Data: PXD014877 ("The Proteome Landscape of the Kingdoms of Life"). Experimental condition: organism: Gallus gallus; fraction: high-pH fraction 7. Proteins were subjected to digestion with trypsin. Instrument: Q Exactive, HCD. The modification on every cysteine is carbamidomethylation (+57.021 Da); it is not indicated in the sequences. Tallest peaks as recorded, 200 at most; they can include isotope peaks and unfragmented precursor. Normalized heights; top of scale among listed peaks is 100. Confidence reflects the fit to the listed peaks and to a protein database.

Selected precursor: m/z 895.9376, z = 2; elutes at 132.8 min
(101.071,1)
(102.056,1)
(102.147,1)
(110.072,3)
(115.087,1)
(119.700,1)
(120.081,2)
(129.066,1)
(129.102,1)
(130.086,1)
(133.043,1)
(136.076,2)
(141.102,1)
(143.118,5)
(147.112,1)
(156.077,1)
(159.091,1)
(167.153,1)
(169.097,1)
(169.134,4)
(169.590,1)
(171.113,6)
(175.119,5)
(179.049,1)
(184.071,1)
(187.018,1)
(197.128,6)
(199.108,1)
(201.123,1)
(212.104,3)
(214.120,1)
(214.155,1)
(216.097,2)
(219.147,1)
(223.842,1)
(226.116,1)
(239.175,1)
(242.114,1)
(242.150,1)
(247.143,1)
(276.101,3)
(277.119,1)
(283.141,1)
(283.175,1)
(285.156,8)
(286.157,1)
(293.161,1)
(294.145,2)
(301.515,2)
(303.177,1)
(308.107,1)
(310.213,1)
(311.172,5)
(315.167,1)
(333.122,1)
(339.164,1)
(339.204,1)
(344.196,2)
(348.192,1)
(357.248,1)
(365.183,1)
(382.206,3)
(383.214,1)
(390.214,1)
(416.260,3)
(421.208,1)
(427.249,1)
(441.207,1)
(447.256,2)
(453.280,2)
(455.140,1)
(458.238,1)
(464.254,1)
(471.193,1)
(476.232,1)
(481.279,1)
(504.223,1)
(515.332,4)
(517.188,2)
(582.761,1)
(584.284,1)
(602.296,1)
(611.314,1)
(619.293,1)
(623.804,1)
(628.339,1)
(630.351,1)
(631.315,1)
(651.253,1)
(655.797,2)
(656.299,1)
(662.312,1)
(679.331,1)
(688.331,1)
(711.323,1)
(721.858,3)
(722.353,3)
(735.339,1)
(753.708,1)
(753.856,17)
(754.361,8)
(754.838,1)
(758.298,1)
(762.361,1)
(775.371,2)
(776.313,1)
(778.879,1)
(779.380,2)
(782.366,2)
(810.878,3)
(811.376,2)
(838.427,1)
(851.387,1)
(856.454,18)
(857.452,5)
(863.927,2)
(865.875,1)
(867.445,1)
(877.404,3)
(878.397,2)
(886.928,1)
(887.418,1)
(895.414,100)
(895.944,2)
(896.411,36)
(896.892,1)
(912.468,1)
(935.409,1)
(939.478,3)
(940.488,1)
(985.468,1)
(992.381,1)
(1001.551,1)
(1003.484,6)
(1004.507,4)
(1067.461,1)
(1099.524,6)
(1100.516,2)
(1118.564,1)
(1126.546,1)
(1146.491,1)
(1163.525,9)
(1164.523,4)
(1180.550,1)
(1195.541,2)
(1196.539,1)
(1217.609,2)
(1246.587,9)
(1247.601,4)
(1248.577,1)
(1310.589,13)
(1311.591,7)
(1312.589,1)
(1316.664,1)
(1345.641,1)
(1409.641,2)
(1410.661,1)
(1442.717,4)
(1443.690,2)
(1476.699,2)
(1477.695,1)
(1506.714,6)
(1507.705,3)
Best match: AVNPVFCM[+15.9949]PEDVLQR (90%)
Modifications: oxidation on M8
Formula: C77H123N21O24S2
Calculated monoisotopic mass: 1789.8491 Da
Precursor mass error: +6.4 ppm
From protein: Geranylgeranyl transferase type-2 subunit beta (RABGGTB, F1P4E5)
Position in protein: 308-322
Order taken from the database: A1-V2, P9-E10
Assignments:
imm Q 101.071
imm E 102.056
imm F 120.081
imm C(cam) 133.043
a2 143.118
int PV-28 169.134
b2 171.113
y1 175.119
int PV 197.128
int NP 212.104
int VN 214.120
int LQ-28 214.155
int VF-28 219.147
int LQ 242.150
int VF 247.143
b3 285.156
b3 13C 286.157
y2 303.177
int FC 308.107
int VNP 311.172
int PVF 344.196
b4-17 365.183
b4 382.206
y3 416.260
a5 453.280
int FCM[+15.9949] 455.140
int NPVF 458.238
b5-17 464.254
b5 481.279
y4 515.332
b6-17 611.314
b6 628.339
y5 630.351
y10^2 655.797
y10^2 13C 656.299
y12-64^2 721.858
y12^2 753.856
y12^2 13C 754.361
y13-64^2 778.879
y13^2 810.878
y13^2 13C 811.376
y7-18 838.427
y7 856.454
y7 13C 857.452
prec-64^2 863.927
prec-18^2 886.928
prec-17^2 887.418
b8 935.409
y8-18 985.468
y8 1003.484
y9-64 1099.524
y9-17 1146.491
y9 1163.525
y9 13C 1164.523
y10-64 1246.587
y10-64 13C 1247.601
y10 1310.589
y10 13C 1311.591
y10 13C2 1312.589
y11 1409.641
y12-64 1442.717
y12 1506.714
y12 13C 1507.705